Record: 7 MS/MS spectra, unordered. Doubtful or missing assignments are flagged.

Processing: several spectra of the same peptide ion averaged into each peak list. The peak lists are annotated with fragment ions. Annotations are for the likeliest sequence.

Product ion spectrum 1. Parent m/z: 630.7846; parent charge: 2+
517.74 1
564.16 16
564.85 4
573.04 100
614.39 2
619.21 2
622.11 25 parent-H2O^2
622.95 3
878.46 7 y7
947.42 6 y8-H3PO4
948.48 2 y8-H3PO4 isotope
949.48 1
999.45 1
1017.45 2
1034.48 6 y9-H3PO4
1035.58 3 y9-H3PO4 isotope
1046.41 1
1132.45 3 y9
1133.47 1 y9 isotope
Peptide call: KSS(ph)NENNLFK
Confidence: 55%
Next best: KS(ph)SNENNLFK (35%)
These differ only in where the modification sits.

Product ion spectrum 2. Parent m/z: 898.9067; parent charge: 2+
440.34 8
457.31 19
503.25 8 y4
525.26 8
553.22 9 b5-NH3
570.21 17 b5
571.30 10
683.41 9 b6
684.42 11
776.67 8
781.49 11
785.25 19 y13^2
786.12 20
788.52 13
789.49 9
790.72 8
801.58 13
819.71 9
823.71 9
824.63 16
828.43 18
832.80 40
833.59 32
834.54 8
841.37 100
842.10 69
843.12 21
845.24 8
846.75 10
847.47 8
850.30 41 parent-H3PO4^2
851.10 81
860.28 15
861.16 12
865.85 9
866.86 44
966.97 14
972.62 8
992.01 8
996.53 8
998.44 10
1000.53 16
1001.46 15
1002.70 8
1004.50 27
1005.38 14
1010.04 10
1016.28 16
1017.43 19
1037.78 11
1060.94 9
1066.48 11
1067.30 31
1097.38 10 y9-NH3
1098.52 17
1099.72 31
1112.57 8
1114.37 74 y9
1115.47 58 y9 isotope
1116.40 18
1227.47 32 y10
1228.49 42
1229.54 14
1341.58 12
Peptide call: INNDIINNT(ph)SDVQEK
Confidence: 60%
Next best: INNDIINNTS(ph)DVQEK (35%)
These differ only in where the modification sits.

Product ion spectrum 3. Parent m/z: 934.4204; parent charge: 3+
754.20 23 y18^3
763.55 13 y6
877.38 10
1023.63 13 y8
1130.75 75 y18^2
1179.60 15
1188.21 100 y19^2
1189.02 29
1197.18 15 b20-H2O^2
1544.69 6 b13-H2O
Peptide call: EALLDSC(cam)FC(cam)HDVDSELFKEDMLK
Confidence: 60%
Next best: none of these (40%)

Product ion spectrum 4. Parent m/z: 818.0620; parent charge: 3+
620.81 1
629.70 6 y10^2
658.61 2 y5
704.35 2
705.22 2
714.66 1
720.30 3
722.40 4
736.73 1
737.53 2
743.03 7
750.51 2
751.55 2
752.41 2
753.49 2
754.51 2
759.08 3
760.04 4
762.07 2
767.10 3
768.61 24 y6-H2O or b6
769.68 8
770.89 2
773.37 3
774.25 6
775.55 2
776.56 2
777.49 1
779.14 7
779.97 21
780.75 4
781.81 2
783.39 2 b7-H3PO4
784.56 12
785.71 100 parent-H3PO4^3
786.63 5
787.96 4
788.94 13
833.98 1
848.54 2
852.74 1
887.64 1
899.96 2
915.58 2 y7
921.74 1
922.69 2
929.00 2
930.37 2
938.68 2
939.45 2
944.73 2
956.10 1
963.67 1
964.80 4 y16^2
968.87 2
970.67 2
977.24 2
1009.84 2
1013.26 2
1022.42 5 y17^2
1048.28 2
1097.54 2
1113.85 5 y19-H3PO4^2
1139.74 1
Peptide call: KNS(ph)DNEIKADINDEKLQLER
Confidence: 99%
Next best: none

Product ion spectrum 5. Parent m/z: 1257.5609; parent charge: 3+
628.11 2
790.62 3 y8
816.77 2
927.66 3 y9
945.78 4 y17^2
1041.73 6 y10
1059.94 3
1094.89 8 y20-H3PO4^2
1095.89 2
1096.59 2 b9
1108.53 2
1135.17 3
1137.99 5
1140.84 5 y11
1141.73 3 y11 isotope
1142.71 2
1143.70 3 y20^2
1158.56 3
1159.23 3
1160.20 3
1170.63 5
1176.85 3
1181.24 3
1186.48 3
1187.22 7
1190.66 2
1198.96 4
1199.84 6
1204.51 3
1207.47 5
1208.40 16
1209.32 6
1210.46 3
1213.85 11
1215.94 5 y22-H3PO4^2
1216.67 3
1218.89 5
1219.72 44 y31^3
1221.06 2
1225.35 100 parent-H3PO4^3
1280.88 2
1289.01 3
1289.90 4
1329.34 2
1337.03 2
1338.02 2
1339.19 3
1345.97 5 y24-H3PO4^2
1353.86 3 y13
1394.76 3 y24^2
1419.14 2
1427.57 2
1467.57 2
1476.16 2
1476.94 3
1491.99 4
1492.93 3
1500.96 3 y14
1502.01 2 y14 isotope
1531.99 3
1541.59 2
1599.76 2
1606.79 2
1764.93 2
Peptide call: DFAQNDEYLFNKS(ph)NDEEMFVNVNHGSATTLLK
Confidence: 99%
Next best: none

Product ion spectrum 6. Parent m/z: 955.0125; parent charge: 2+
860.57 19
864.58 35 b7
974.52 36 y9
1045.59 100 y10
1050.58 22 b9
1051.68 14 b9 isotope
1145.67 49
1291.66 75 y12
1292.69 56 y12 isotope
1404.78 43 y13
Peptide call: KYNVLFVADEVQTGLGR
Confidence: 90%
Next best: none

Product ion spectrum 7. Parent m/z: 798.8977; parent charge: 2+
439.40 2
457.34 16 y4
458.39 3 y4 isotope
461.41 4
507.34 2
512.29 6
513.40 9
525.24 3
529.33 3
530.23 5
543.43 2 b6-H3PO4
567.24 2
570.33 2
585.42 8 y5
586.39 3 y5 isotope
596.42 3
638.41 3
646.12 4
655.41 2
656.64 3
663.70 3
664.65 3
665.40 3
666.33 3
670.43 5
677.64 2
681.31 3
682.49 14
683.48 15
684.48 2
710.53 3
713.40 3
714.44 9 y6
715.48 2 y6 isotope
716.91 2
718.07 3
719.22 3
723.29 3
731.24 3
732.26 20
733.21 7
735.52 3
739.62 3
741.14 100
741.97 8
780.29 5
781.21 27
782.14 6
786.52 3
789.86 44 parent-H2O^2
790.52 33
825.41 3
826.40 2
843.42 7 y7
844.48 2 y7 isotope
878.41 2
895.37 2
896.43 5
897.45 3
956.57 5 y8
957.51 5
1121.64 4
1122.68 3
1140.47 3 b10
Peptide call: ATT(ph)SSILEEKPVNK
Confidence: 30%
Next best: ATTSS(ph)ILEEKPVNK (30%); ATTS(ph)SILEEKPVNK (20%); AT(ph)TSSILEEKPVNK (10%)
These differ only in where the modification sits.

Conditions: The biological source of the sample is Plasmodium falciparum. Fragmented using CID. Low-resolution MS/MS; allow 0.5 m/z on fragment masses.